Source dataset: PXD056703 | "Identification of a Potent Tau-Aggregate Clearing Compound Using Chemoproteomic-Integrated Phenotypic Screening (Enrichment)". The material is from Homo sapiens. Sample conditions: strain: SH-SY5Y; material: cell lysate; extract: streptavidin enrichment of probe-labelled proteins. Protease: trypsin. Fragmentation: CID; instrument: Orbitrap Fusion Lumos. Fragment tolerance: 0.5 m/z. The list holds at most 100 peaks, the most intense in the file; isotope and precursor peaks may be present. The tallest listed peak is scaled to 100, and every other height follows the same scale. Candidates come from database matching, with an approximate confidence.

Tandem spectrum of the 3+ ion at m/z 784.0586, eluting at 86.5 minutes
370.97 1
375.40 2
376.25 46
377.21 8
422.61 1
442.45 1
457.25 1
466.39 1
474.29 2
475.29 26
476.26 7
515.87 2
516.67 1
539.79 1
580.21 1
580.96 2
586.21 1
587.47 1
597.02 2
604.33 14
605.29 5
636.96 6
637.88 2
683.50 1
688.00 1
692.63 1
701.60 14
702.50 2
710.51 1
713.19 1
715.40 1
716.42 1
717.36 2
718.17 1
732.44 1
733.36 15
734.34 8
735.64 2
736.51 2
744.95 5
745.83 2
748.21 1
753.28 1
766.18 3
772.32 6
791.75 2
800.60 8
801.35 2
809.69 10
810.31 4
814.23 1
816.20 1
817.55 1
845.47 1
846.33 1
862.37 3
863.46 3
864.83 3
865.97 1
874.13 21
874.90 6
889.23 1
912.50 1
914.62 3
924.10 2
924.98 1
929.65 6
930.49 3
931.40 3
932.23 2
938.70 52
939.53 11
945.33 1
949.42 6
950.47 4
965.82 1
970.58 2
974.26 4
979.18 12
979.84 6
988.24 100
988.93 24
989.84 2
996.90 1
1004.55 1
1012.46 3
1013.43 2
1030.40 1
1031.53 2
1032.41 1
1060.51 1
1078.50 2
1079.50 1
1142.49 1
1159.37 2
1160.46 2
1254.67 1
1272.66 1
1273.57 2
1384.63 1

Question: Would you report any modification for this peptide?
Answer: Yes, this peptide has a TMT 6/10/11-plex tag on K19.

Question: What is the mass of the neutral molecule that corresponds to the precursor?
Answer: Using (m/z − 1.00728) × 3, the mass is 2349.154 Da.

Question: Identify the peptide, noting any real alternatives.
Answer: EGRPSGEAFVELESEEEVK(+229.16) (firm)

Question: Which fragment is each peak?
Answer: y(1) at 376.25, y(1) isotope at 377.21, y(2) at 475.29, y(2) isotope at 476.26, y(3) at 604.33, y(3) isotope at 605.29, b(12)^2 at 636.96, b(13)^2 or y(10)-18^2 at 701.60, y(4) at 733.36, y(4) isotope at 734.34, b(14)^2 at 744.95, b(15)^2 at 809.69, y(5) at 862.37, b(16)-18^2 at 864.83, b(16)^2 at 874.13, b(17)^2 at 938.70, y(6) at 949.42, y(6) isotope at 950.47, b(18)-18^2 at 979.18, b(18)^2 at 988.24, b(10)-18 at 1012.46, b(10)-18 isotope at 1013.43, y(7) at 1078.50, y(7) isotope at 1079.50, b(11) at 1159.37

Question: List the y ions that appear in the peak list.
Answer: y1, y2, y3, y4, y5, y6 and y7.

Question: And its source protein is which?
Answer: Heterogeneous nuclear ribonucleoprotein H2 (HNRNPH2, P55795), residues 50 to 68.

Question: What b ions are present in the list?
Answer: b11, b12, b14, b15, b16, b17 and b18.